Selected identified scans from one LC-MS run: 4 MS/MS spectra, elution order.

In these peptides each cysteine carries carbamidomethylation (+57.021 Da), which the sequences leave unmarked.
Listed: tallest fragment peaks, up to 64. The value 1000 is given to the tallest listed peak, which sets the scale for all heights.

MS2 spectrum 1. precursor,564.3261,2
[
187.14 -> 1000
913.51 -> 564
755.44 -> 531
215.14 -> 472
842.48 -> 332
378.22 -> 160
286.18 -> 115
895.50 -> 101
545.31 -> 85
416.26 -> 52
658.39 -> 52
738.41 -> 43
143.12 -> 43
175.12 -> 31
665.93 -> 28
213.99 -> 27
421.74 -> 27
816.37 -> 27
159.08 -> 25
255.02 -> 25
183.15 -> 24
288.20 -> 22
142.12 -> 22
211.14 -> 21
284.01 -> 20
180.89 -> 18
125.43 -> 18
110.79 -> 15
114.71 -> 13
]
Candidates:
#1 TLASPLEQLR [99%]
Species: Homo sapiens | Residues the ladder does not order: T1-L2
Annotation:
159.08  AS internal
175.12  y1
183.15  PL-28 internal
187.14  a2
211.14  PL internal
215.14  b2
286.18  b3
288.20  y2
378.22  y6^2
416.26  y3
421.74  y7^2
545.31  y4
658.39  y5
738.41  y6-17
755.44  y6
842.48  y7
895.50  y8-18
913.51  y8

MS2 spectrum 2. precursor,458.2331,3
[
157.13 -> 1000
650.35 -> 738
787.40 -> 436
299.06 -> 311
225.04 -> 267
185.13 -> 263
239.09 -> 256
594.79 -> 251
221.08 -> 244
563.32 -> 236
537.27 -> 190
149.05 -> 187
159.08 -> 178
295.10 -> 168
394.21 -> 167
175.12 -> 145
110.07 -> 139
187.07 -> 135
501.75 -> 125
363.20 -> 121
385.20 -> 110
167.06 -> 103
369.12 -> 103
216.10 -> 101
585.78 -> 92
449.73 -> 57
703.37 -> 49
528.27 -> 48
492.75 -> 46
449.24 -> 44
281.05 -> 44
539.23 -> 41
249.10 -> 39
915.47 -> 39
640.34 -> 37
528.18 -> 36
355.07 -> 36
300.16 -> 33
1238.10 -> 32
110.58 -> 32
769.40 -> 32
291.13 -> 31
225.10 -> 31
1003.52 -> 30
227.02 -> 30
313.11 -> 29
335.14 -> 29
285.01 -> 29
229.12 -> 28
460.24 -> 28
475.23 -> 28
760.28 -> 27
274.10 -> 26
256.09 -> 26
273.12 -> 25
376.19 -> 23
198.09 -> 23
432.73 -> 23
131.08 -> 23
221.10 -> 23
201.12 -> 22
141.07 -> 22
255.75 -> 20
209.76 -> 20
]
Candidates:
#1 ALDASQHSSLSTR [99%]
Species: Homo sapiens | Residues the ladder does not order: A1-L2, S9-L10, S11-T12
Annotation:
110.07  imm H
131.08  AS-28 internal
141.07  AS-18 internal
157.13  a2
159.08  AS internal
175.12  y1
185.13  b2
187.07  DA internal
198.09  SQ-18 internal
201.12  SL internal
216.10  SQ internal
225.10  HS internal
229.12  LD internal
256.09  DAS-18 internal
274.10  DAS internal
300.16  b3
363.20  y3
385.20  y7-18^2
394.21  y7^2
449.73  y8-17^2
492.75  y9-18^2
501.75  y9^2
528.27  y10-18^2
537.27  y10^2
563.32  y5
585.78  y11-18^2
594.79  y11^2
650.35  y6
769.40  y7-18
787.40  y7
915.47  y8

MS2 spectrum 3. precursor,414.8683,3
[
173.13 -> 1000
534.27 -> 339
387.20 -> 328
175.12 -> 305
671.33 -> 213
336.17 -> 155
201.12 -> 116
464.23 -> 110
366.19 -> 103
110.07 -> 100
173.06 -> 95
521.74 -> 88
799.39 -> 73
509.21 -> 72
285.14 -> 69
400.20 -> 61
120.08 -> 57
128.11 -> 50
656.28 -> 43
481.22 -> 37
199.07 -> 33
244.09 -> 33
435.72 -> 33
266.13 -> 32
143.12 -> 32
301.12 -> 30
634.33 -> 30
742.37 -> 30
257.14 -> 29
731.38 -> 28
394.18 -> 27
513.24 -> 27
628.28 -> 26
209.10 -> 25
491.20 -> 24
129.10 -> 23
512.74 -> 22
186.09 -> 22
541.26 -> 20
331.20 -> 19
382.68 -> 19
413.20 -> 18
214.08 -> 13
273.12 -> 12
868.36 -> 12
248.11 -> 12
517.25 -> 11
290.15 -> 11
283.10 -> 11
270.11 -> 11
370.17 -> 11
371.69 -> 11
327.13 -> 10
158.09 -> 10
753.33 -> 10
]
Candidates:
#1 SLDGAGAHFPDR [99%]
Species: Homo sapiens | Residues the ladder does not order: S1-L2
Annotation:
110.07  imm H
120.08  imm F
158.09  y1-17
173.06  DG internal
173.13  a2
175.12  y1
186.09  GAG internal
201.12  b2
209.10  AH internal
244.09  DGA internal
257.14  HF-28 internal
266.13  GAH internal
273.12  y2-17
285.14  HF internal
290.15  y2
301.12  DGAG internal
336.17  y5^2
370.17  y3-17
371.69  y6^2
387.20  y3
400.20  y7^2
413.20  GAHF internal
435.72  y8^2
464.23  y9^2
512.74  y10-18^2
513.24  y10-18^2+i
517.25  y4-17
521.74  y10^2
534.27  y4
671.33  y5
742.37  y6
799.39  y7

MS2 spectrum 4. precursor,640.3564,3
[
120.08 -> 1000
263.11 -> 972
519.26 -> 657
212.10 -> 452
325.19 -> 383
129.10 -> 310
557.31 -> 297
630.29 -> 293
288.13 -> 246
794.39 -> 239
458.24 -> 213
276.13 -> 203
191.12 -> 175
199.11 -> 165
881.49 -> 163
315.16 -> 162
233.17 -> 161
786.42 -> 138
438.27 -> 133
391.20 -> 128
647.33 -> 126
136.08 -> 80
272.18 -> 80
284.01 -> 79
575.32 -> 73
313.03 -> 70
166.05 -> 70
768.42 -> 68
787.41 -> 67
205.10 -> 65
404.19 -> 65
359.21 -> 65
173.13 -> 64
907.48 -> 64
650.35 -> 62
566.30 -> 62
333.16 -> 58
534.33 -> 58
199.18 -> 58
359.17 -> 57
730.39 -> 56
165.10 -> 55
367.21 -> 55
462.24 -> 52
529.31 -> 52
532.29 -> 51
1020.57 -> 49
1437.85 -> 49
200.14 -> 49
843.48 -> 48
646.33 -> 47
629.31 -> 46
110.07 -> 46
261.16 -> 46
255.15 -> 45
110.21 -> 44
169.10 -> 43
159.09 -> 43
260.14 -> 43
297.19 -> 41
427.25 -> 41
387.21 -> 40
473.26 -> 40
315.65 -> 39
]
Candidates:
#1 FGTVAVPNILLFQGAKPM[+15.9949] [99%]
Species: Homo sapiens | Residues the ladder does not order: F1-G2, T3-V6, P7-N8
Annotation:
120.08  imm F
166.05  y1
199.11  y2-64
200.14  AK internal
205.10  b2
212.10  PN internal
233.17  LF-28 internal
261.16  LF internal
263.11  y2
276.13  FQ internal
288.13  b3-18
315.65  y6-17^2
325.19  PNI internal
333.16  FQG internal
387.21  b4-18
391.20  y3
404.19  FQGA internal
438.27  PNIL internal
458.24  b5-18
462.24  y4
519.26  y5
557.31  b6-18
575.32  b6
630.29  y6-17
647.33  y6
730.39  y7-64
768.42  b8-18
786.42  b8
794.39  y7
843.48  y8-64
881.49  b9-18
907.48  y8
1020.57  y9

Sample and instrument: The analysed material came from Homo sapiens. Peptides were fragmented with HCD.